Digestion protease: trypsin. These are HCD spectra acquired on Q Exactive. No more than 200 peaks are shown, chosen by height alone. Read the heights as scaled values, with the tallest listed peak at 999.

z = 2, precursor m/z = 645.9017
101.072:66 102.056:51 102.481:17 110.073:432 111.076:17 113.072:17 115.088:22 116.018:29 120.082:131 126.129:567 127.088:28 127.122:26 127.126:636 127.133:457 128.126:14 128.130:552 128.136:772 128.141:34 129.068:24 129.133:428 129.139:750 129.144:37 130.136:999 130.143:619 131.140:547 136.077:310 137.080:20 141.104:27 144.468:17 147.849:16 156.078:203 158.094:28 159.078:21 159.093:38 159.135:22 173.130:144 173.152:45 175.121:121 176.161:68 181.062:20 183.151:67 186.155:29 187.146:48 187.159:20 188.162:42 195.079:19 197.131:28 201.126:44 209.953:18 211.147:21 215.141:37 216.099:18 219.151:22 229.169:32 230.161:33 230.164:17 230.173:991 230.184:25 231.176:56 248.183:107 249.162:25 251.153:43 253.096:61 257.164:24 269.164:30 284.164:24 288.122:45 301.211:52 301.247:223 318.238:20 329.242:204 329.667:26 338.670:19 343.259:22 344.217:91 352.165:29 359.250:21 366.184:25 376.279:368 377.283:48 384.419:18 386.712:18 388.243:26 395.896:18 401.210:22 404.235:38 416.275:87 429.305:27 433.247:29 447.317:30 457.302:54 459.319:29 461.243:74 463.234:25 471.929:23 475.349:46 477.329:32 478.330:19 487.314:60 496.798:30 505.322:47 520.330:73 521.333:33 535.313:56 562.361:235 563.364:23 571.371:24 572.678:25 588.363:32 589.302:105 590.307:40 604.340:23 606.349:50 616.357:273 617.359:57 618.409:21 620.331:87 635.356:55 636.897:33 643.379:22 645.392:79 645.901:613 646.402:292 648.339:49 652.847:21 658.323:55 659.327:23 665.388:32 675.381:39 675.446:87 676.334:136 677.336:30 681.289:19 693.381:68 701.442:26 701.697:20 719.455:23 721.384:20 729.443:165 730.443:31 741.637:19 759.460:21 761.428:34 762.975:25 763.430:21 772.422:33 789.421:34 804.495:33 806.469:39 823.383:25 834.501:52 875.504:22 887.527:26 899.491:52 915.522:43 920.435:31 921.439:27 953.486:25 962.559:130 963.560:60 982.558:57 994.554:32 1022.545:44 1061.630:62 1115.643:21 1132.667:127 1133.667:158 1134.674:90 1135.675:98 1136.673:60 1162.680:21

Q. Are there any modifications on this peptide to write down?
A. Yes, it is modified: a TMT 6/10/11-plex tag on the N-terminus and a TMT 6/10/11-plex tag on K7.

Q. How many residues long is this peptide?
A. 7 residues in total.

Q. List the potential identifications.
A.
- (+229.16)-VSAEIWK(+229.16) 0.90
- (+229.16)-VSAELWK(+229.16) 0.10
Mass alone cannot separate the I and L versions.

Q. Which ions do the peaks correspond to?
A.
  376.279 y1
  562.361 y2
  675.446 y3
  804.495 y4
  962.559 y6
  329.242 b1
  416.275 b2
  487.314 b3
  616.357 b4
  729.443 b5
  915.522 b6
  359.250 y1-NH3
  301.247 a1
  459.319 a3
  588.363 a4
  701.442 a5
  887.527 a6
  636.897 precursor-H2O++
  645.901 precursor++
  288.122 internal-SAE
  401.210 internal-SAEI
  102.056 immonium E
  159.093 immonium W
  230.173 whole tag
  126.129 reporter
  127.122 reporter
  127.126 reporter
  127.133 reporter
  128.126 reporter
  128.130 reporter
  128.136 reporter
  128.141 reporter
  129.133 reporter
  129.139 reporter
  129.144 reporter
  130.136 reporter
  130.143 reporter
  131.140 reporter
  231.176 whole tag 13C
  377.283 y1 13C
  563.364 y2 13C
  617.359 b4 13C
  646.402 precursor++ 13C
  730.443 b5 13C
  963.560 y6 13C

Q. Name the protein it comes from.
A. Igh protein (Igh, Q8VCX4, Mus musculus), residues 436 to 442 (not unique: other genes encoding it, 4).

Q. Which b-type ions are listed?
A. b1, b2, b3, b4, b5 and b6.

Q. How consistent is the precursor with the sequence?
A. The m/z should be 645.8947 in theory, so the error is +10.8 ppm.

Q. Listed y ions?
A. y1, y2, y3, y4 and y6.